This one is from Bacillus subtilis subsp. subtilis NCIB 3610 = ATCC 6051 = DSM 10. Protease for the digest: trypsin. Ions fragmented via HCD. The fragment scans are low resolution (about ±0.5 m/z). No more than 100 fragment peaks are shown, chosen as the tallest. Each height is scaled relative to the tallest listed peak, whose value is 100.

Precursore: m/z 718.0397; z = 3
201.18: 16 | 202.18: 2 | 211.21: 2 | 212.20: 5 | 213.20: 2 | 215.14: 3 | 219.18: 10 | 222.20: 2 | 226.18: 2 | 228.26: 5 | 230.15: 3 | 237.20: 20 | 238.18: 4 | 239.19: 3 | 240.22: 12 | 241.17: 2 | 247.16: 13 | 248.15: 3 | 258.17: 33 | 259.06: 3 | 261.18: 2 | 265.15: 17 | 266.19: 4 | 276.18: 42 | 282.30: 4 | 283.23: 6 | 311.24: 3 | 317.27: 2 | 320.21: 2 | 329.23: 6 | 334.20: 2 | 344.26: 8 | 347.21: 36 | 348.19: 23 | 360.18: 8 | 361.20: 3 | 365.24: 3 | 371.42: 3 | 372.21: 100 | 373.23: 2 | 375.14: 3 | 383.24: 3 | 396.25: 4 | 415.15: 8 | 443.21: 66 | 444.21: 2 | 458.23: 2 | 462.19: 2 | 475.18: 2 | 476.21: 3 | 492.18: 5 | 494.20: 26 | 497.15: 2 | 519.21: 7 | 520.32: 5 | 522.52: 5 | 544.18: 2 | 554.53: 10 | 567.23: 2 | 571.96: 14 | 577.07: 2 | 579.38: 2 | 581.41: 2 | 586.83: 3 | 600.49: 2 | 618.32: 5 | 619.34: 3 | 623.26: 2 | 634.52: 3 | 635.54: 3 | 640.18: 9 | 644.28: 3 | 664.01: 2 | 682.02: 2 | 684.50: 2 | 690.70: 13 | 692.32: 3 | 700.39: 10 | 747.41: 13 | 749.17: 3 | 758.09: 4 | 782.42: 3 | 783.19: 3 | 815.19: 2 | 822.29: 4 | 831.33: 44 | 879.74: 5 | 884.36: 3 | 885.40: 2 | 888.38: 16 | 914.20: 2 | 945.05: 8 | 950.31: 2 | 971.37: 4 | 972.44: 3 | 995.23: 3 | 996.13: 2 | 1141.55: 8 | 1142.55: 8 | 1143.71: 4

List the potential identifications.
YTINPAITHGLSHEVGSVEK (0.99)

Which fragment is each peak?
a2 237.20
b2-H2O 247.16
y2-H2O 258.17
b2 265.15
y2 276.18
b3-H2O 360.18
y8 2+ 443.21
y4 462.19
b4 492.18
y5 519.21
y16 3+ 554.53
y6 618.32
y6 M+1 619.34
y12 2+ 640.18
y13 2+ 690.70
y7 747.41
y15 2+ 782.42
y16 2+ 831.33
y8 884.36
y17 2+ 888.38
y9 971.37
y9 M+1 972.44
y11 1141.55

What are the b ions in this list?
b2 and b4.